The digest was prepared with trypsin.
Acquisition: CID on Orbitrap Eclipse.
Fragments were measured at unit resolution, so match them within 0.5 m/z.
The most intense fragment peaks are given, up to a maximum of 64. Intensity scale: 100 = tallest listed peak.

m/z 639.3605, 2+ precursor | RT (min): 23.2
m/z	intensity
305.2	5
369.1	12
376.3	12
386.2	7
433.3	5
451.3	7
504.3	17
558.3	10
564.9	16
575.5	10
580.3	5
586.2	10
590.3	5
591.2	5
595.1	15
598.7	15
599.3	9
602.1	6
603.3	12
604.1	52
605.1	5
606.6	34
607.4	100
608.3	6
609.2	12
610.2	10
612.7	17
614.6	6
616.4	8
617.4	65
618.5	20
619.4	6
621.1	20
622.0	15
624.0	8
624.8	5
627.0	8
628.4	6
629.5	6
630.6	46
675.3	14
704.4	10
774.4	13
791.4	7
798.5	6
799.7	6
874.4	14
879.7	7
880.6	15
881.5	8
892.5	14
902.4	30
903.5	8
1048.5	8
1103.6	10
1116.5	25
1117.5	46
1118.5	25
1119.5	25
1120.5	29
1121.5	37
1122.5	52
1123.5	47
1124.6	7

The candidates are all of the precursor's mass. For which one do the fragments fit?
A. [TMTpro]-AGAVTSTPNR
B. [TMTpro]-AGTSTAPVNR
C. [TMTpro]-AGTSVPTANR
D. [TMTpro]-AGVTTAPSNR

(A)
Count of matched b and y ions: 13 for A, 6 for B, 7 for C and 5 for D.

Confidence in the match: confident, 99%
Annotation:
* 369.1 = y3-17
* 376.3 = b1
* 386.2 = y3
* 433.3 = b2
* 504.3 = b3
* 575.5 = a4
* 603.3 = b4
* 630.6 = parent-18^2
* 675.3 = y6
* 704.4 = b5
* 774.4 = y7
* 791.4 = b6
* 874.4 = b7-18
* 892.5 = b7
* 902.4 = y9
* 903.5 = y9 13C
* 1103.6 = b9